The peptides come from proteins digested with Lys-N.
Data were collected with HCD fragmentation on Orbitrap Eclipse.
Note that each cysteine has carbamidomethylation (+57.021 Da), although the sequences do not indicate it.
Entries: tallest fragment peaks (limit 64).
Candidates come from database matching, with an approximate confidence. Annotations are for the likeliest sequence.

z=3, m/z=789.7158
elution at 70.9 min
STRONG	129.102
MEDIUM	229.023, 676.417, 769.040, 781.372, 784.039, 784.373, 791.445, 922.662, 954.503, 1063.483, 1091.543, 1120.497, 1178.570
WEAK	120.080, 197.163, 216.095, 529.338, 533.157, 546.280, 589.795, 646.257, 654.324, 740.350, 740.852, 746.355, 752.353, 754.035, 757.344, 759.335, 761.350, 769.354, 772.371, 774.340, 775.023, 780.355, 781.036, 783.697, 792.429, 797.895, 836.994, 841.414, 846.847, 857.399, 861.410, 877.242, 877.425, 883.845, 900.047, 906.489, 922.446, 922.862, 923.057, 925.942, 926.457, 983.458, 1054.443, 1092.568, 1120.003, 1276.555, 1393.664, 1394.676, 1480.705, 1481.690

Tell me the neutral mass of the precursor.
2366.126 Da, where the mass equals 3 times (m/z − 1.00728).

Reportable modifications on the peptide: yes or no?
No modifications to list.

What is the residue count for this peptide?
A total of 20 residues.

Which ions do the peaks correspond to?
y5 529.34
y6 +F 676.42
y7 +D 791.45
y8 +Y 954.50
y9 +H 1091.54
y9^2 546.28
y10 +S 1178.57
y10^2 589.80
y12 +SQ 1393.66
y13 +S 1480.71
y13^2 740.85
y15^2 +QL 861.41
y16^2 +E 925.94
y17^2 +D 983.46
y18^2 +C 1063.48
y19^2 +L 1120.00
b6 774.34
b11 1276.56
b13-17^2 780.36
precursor-18^3 783.70
precursor-17^3 784.04
int. CDEQ 533.16
imm F 120.08
precursor-17^3 M+1 784.37
y19^2 M+1 1120.50
y12 M+1 1394.68

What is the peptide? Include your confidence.
KLCDEQLSSQSHYDFGLRAL
Match confidence: very high

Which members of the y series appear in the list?
y5, y6, y7, y8, y9, y10, y12, y13, y15, y16, y17, y18 and y19.

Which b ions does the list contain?
b6 and b11.

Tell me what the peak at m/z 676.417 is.
You are looking at y6 at m/z 676.417, which corresponds to the last 6 residues (FGLRAL), charge 1+.